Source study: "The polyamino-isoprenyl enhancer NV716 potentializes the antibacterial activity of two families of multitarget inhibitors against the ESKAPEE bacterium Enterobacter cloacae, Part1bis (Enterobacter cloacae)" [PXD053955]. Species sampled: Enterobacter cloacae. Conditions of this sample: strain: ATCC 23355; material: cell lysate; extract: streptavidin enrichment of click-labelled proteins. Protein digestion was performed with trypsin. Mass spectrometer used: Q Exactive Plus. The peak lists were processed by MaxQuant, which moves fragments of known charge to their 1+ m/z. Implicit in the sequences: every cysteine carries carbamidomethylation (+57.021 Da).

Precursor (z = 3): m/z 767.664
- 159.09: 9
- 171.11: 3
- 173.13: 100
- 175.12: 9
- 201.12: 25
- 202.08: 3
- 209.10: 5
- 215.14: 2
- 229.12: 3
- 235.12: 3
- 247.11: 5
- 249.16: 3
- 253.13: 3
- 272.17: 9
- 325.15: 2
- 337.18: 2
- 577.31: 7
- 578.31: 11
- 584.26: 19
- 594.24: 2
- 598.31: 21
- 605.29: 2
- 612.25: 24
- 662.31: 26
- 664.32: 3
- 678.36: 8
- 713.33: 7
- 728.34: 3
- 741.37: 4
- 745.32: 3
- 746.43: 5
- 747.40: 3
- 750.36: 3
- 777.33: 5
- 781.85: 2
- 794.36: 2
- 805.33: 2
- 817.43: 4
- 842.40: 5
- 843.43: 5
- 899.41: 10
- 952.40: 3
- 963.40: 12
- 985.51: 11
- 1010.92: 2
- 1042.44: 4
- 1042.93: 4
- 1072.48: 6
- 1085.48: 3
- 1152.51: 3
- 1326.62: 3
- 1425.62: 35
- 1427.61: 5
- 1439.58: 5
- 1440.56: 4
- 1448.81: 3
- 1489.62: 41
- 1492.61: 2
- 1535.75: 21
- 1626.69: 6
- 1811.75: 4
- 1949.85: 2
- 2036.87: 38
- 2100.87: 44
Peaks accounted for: {"175.12": "y1 +R", "605.29": "y4 +PWM[Oxidation]", "662.31": "y5 +G", "777.33": "y6 +D", "963.40": "y8 +GE", "1489.62": "y12", "1626.69": "y13 +H", "2100.87": "y17", "201.12": "b2 +TV", "1152.51": "b10", "598.31": "y5-CH4SO", "713.33": "y6-CH4SO", "1085.48": "y9-CH4SO", "1425.62": "y12-CH4SO", "805.33": "y13-NH3++", "2036.87": "y17-CH4SO", "794.36": "b7-H2O", "173.13": "a2", "202.08": "internal-SN", "235.12": "internal-HP", "159.09": "imm(W)"}
Putative IDs: {"TVSNSWHPENWGEDGPWM[Oxidation]R": "98%"}
Modifications: oxidation on M18
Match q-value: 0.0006
Protein match: Phosphoribosylformylglycinamidine synthase (purL, A0A7H8UE33)
Species: Enterobacter cloacae
Observed mass: 2299.970 Da
Order not fixed by the main ion series: T1-V2, S3-W6, P8-N10, G12-E13, P16-M18